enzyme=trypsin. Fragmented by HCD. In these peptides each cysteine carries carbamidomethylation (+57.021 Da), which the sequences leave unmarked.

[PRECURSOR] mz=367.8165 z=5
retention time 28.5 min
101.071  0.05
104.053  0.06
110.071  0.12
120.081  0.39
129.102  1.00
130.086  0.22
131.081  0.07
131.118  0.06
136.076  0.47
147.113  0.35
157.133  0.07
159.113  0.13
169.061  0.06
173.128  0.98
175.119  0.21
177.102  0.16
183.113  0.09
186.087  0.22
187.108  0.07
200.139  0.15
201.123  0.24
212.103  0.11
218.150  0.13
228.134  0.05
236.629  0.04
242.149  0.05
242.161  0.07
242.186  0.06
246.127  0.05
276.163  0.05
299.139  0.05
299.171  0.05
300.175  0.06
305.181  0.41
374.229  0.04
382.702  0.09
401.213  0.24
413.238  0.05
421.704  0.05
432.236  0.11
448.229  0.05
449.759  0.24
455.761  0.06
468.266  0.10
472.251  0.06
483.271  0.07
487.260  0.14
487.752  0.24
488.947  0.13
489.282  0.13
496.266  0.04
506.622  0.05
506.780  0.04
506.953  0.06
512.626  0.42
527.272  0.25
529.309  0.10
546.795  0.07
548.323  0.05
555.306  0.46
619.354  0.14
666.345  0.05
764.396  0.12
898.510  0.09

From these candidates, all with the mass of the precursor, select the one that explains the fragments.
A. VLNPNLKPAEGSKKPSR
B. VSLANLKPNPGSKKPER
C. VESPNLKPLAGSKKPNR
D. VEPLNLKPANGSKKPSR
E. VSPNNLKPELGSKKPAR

B; VSLANLKPNPGSKKPER.

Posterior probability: 99%
Annotated peaks: 159.113 is a2 | 175.119 is y1 | 187.108 is b2 | 299.171 is internal LAN | 300.175 is y8^3 | 401.213 is y3 | 413.238 is y11^3 | 449.759 is y8^2 | 488.947 is y13^3 | 489.282 is y13^3 isotope | 506.780 is y9^2 | 512.626 is y14^3 | 529.309 is y4 | 546.795 is y10-NH3^2 | 555.306 is y10^2 | 619.354 is y11^2 | 898.510 is y8